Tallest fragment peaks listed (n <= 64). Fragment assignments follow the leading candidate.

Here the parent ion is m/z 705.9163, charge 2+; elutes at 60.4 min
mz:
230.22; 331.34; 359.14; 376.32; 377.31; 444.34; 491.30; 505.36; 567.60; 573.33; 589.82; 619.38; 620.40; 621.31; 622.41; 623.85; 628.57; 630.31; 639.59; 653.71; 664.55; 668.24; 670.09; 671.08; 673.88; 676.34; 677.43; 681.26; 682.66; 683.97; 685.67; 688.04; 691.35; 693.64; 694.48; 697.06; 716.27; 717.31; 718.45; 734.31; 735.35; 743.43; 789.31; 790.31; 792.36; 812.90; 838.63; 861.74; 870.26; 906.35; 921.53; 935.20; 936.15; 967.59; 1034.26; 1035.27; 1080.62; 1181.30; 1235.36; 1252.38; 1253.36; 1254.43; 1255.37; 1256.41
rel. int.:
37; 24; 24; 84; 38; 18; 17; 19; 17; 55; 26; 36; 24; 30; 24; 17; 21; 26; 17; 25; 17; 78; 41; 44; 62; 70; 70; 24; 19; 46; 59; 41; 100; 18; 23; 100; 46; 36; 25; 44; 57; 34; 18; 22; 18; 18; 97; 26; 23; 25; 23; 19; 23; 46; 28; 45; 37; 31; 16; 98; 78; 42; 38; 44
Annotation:
| m/z | ion |
|---|---|
| 331.34 | b1 |
| 376.32 | y1 |
| 444.34 | b2 |
| 505.36 | y2 |
| 573.33 | b3 |
| 630.31 | b4 |
| 668.24 | y3 |
| 697.06 | parent-H2O^2 |
| 743.43 | b5 |
| 838.63 | y5 |
| 906.35 | b6 |
| 967.59 | y6 |
| 1080.62 | y7 |
Possible peptides:
  [+229.1629]-TIEGIYEK[+229.1629], probability 99%
PTMs: a TMT 6/10/11-plex tag on the N-terminus and a TMT 6/10/11-plex tag on K8
Elemental formula: C59[13C]8H109N11[15N]2O19
Explained intensity: 26%
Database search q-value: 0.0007
Taxon: Homo sapiens
Neutral mass: 1409.818 Da
Residues the ladder does not order: none

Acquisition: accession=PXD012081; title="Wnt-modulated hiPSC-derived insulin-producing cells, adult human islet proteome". The material is from Homo sapiens. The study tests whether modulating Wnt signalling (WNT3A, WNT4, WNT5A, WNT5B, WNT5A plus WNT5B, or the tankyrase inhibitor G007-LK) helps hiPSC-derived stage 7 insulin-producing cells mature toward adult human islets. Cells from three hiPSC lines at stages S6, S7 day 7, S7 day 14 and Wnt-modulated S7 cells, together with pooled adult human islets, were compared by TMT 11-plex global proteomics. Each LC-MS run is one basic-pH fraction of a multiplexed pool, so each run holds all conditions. Experimental condition: run type: fraction series; material: hiPSC-derived pancreatic endocrine cells and adult pancreatic islets (mixed in TMT pool); extract: basic pH reversed-phase peptide fraction. Peptides were generated by digestion with trypsin. Instrument and fragmentation method: Orbitrap Fusion, CID. Expect fragment mass errors of up to 0.5 m/z.